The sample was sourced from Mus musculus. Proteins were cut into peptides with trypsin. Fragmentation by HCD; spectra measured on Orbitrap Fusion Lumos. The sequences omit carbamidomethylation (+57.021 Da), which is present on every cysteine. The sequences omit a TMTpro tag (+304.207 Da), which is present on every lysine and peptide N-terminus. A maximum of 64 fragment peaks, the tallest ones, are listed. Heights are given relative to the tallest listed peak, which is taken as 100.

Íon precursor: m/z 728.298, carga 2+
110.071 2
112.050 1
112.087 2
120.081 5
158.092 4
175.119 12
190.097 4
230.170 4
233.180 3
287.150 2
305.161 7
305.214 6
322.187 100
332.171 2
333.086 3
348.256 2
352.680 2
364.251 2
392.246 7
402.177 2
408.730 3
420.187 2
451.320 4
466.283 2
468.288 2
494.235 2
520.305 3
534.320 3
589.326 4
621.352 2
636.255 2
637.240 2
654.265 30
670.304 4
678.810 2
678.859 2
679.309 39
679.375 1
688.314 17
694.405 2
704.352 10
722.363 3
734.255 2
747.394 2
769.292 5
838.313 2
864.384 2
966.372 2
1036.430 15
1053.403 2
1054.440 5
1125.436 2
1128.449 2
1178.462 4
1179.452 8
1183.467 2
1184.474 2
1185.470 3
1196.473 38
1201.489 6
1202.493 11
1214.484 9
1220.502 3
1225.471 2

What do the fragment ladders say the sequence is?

The neutral mass is 1454.581 Da for the 2+ precursor at m/z 728.298.

With water plus a proton (19.018) as the starting point, the y ladder from the C-terminus reads:
y1 175.119: +156.101 = R
y2 322.187: +147.068 = F
y4 494.235: +172.048 = a gap that fits D + G (order open)
y5 654.265: +160.030 = C(+57.02)
y6 769.292: +115.027 = D
The whole peptide (MH+) lies 686.30 above the last y ion, matching a stretch that the mass alone does not identify

b series read N-terminus first; origin at a proton (1.007):
b1 392.246: +391.239 = S with the terminal +304.21
b2 520.305: +128.059 = Q

From b 520.305, y 769.292 and the neutral mass: 167.00 = S(+79.97)

These singly charged ions give only part of the sequence: SQS[Phospho]DC[172.048]FR.

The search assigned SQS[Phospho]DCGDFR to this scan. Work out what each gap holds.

172.048 Da is GD, whose residues add up to 172.048.
Total: 1454.582 Da calculated, 1454.581 Da from the precursor.

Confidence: 99%
Peak assignments:
imm. R-17 112.087
imm. F 120.081
y1-17 158.092
y1 175.119
y2-17 305.161
whole tag 305.214
y2 322.187
internal-DCG 333.086
a1 364.251
b1 392.246
y3-17 420.187
y4 494.235
b2 520.305
b3-98 589.326
y5-18 636.255
y5-17 637.240
y5 654.265
p-98^2 679.309
b4-98 704.352
y6 769.292
y7-98 838.313
b5-98 864.384
y8-98 966.372
b7-98 1036.430